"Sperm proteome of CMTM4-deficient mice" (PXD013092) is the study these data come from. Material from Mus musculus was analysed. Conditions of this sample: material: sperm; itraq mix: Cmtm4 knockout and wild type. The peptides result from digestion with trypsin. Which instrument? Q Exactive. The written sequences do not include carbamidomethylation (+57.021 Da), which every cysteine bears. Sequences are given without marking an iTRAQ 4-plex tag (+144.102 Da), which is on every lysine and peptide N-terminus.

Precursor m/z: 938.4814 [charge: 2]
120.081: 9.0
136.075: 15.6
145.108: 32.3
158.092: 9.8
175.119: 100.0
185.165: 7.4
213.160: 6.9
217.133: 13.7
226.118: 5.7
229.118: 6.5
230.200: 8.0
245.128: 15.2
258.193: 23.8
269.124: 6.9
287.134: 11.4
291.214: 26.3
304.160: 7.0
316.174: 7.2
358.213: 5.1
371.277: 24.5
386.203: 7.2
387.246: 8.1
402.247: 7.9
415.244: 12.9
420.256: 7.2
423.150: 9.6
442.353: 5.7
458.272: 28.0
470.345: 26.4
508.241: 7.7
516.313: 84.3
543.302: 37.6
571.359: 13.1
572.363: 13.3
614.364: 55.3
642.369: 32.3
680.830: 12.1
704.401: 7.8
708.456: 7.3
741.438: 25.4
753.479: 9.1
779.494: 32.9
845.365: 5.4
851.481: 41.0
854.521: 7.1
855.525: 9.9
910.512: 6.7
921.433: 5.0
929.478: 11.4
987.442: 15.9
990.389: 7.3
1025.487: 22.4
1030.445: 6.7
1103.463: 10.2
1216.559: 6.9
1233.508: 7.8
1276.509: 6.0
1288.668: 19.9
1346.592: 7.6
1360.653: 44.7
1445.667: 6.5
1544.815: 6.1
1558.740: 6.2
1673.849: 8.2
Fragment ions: y1+ +R (175.119), y2+ +E (304.160), y4+ +LV (516.313), y9+ (1025.487), b1+ +I (258.193), b2+ +I (371.277), b3+ +V (470.345), b6+ +IMD(na) (851.481), b11+ (1360.653), y1-NH3+ (158.092), y2-NH3+ (287.134), y3-NH3+ (386.203), y8-NH3+ (921.433), y11-NH3+ (1276.509), a1+ (230.200), a3+ (442.353), precursor-H2O++ (929.478), int(IV-CO) (185.165), int(IV) (213.160), int(DL) (229.118), int(YGSD) (423.150), Y immonium (136.075), intact tag (145.108)
Suggested sequence: IIVIMDSYGSDLVER and a sodium ion in place of a proton (+21.982 Da), position not fixed by the fragments [high, 90%]
Precursor neutral mass: 1874.948 Da